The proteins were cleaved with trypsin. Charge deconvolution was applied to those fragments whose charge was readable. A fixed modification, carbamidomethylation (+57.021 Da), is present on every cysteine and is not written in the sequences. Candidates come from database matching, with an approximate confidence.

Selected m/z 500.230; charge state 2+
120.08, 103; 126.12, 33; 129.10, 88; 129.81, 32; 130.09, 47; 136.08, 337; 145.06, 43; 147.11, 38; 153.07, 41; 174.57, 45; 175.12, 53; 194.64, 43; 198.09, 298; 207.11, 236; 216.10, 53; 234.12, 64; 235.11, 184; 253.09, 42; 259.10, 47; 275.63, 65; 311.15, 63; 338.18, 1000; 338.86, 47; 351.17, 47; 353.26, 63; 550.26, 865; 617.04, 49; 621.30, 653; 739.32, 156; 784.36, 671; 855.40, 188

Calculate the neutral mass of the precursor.
Subtract 1.00728 from the m/z and multiply the result by 2: 998.445 Da.

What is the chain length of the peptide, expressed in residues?
It has 9 residues.

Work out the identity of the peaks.
- imm(Y), 136.08
- b2, 145.06
- y1, 175.12
- b3-H2O, 198.09
- int(AY-CO), 207.11
- b3, 216.10
- int(AY), 235.11
- y4^2+, 275.63
- y5^2+, 311.15
- y2, 338.18
- y4, 550.26
- y5, 621.30
- y6, 784.36
- y7, 855.40

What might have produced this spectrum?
{"GSAYAPDYR": "confident"}